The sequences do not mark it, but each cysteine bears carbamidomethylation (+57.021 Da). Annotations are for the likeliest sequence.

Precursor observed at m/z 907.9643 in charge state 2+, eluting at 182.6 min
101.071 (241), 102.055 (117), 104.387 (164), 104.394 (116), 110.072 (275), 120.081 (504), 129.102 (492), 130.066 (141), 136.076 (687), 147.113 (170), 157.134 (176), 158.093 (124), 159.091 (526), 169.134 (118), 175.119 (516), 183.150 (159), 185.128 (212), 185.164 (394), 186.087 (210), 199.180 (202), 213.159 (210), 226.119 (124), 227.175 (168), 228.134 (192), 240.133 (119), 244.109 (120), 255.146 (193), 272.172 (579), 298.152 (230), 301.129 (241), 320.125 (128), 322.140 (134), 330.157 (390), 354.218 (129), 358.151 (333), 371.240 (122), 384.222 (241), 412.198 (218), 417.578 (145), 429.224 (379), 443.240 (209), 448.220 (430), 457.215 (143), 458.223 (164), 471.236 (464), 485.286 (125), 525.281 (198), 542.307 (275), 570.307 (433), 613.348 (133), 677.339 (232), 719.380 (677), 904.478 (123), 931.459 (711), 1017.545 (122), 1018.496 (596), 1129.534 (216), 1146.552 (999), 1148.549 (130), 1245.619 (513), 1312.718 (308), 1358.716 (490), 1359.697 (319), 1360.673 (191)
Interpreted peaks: 175.119 (y1) | 272.172 (y2) | 371.240 (y3) | 485.286 (y4) | 719.380 (y6) | 931.459 (y8) | 1018.496 (y9) | 1146.552 (y10) | 1245.619 (y11) | 1358.716 (y12) | 457.215 (b5) | 570.307 (b6) | 158.093 (y1-17) | 255.146 (y2-17) | 354.218 (y3-17) | 1129.534 (y10-17) | 129.102 (a2) | 429.224 (a5) | 542.307 (a6) | 185.164 (internal-LV-28) | 213.159 (internal-LV) | 228.134 (internal-VQ) | 244.109 (internal-GW) | 301.129 (internal-GGW) | 358.151 (internal-GGGW) | 448.220 (internal-AYNV) | 101.071 (immonium Q) | 136.076 (immonium Y) | 159.091 (immonium W)
Peptide call: VGGGWLVQSPDAYNVPR
Chance of being right: 99%
Not ruled out: nothing close
PTMs: none | Elemental formula: C82H123N23O24 | Error: +1.6 ppm | Matched intensity: 61% | Source protein: Bifunctional purine biosynthesis protein PurH (purH, A0ABR4RB19) | Location: 382-398 | Protein's organism: Bordetella bronchiseptica

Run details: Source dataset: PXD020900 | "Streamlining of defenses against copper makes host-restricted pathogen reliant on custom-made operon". The analysed material came from Bordetella bronchiseptica. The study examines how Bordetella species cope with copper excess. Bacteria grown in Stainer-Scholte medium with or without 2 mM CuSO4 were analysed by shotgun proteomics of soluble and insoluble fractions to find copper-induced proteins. Conditions of this sample: material: cells; medium: Stainer-Scholte medium. The digest was prepared with trypsin. Measurements were performed with Q Exactive as the instrument.